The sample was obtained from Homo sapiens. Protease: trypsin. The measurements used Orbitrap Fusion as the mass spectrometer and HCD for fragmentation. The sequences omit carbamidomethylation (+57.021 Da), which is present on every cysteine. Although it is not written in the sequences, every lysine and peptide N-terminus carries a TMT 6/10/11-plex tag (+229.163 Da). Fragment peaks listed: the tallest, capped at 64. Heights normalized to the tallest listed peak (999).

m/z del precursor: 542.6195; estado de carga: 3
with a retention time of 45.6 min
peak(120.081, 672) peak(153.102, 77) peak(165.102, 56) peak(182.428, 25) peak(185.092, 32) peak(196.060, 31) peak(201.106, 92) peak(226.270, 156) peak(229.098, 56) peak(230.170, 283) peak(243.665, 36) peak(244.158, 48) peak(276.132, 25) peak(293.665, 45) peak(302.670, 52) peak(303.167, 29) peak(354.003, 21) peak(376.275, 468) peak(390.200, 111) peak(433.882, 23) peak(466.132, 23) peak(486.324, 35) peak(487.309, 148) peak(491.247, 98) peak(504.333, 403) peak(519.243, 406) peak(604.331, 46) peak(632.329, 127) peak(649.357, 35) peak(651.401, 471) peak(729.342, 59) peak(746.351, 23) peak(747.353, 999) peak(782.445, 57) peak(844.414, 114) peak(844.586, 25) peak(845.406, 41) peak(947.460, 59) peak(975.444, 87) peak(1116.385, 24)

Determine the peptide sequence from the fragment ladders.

For precursor m/z 542.6195 and charge 3+: neutral mass 1624.837 Da.

The y ladder begins at 19.018 (water plus a proton) and is read from the C-terminus:
y1 376.275: +357.257 = K(+229.16)
y2 504.333: +128.058 = Q
y3 651.401: +147.068 = F
y4 782.445: +131.044 = M
Remaining mass between the last y ion and MH+: 843.40 = an open gap

From a start of one proton (1.007), the b ions read from the N-terminal end:
b1 390.200: +389.193 = C(+57.02) with the terminal +229.16
b2 519.243: +129.043 = E
b3 632.329: +113.086 = L/I
b4 747.353: +115.024 = D
b5 844.414: +97.061 = P
b6 975.444: +131.030 = M
From the end of the b ladder to the whole peptide (MH+, less water): 632.39 = an open gap

Record: peptide CEIDPMFQK, matched; mass 1624.836 Da, calculated. Telling L from I takes more than these masses.

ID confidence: firm
Fragment assignments: 747.353 = b4 | 120.081 = F immonium | 651.401 = y3 | 376.275 = y1 | 519.243 = b2 | 504.333 = y2 | 230.170 = cleaved tag | 487.309 = y2-NH3 | 632.329 = b3 | 844.414 = b5 | 390.200 = b1 | 491.247 = a2 | 201.106 = internal PM-CO | 975.444 = b6 | 729.342 = b4-H2O | 782.445 = y4 | 229.098 = internal PM | 244.158 = y2-NH3^2+ | 604.331 = a3 | 486.324 = y2-H2O | 276.132 = internal FQ